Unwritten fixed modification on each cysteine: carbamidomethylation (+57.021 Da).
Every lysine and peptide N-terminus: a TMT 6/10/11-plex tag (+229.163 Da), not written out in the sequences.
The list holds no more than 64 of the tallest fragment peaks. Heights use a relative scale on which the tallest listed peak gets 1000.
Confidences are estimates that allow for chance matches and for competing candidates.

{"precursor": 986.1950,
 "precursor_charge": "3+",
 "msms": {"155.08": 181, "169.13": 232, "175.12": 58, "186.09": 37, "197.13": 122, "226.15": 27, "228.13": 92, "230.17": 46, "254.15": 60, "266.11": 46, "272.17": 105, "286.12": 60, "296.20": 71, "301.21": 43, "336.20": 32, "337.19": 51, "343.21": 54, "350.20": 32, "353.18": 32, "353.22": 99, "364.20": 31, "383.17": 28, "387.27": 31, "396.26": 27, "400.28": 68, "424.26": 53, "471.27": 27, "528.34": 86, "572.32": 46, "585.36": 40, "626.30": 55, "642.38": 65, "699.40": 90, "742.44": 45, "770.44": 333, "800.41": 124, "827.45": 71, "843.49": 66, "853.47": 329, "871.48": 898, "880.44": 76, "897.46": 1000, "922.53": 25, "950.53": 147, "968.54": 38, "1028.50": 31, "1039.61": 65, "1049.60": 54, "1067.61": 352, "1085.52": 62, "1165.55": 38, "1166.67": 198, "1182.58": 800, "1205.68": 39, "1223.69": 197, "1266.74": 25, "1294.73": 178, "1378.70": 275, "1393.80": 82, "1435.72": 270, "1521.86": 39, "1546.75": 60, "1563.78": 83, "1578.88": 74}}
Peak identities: 175.12 y1 +R; 272.17 y2 +P; 343.21 y3 +A; 471.27 y4 +Q; 572.32 y5 +T; 800.41 y7 +PM; 897.46 y8 +P; 1028.50 y9 +M; 1085.52 y10 +G; 1182.58 y11 +P; 1378.70 y13 +PV; 1435.72 y14 +G; 1563.78 y15 +Q; 301.21 b1 +A; 400.28 b2 +V; 528.34 b3 +Q; 585.36 b4 +G; 642.38 b5 +G; 699.40 b6 +G; 770.44 b7 +A; 871.48 b8 +T; 968.54 b9 +P; 1067.61 b10 +V; 1166.67 b11 +V; 1223.69 b12 +G; 1294.73 b13 +A; 1393.80 b14 +V; 1521.86 b15 +Q; 1578.88 b16 +G; 880.44 y8-NH3; 1165.55 y11-NH3; 1546.75 y15-NH3; 853.47 b8-H2O; 950.53 b9-H2O; 1049.60 b10-H2O; 1205.68 b12-H2O; 742.44 a7; 843.49 a8; 1039.61 a10; 1266.74 a13; 155.08 int(GP); 169.13 int(PV-CO); 186.09 int(QG); 197.13 int(PV); 228.13 int(VQ); 254.15 int(GPV); 286.12 int(PGM); 296.20 int(PVV); 353.22 int(PVVG); 383.17 int(PGMP); 424.26 int(PVVGA); 626.30 int(PPMTQA); 230.17 cleaved tag
Proposed sequence: AVQGGGATPVVGAVQGPVPGMPPMTQAPR
Estimated confidence: firm, 99%
PTMs: only the fixed ones; Molecular formula: C126[13C]4H215N36[15N]O37S2; Calculated monoisotopic mass: 2955.5626 Da; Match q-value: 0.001; Protein: U1 small nuclear ribonucleoprotein A (SNRPA, P09012); Position in protein: 124-152; Organism: Homo sapiens

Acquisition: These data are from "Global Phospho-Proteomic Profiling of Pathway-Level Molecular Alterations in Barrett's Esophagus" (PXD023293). The sample was obtained from Homo sapiens. Digested with trypsin. The mass spectrometer was Q Exactive HF-X. Fragment m/z values are singly charged equivalents where a charge could be assigned, and as recorded otherwise.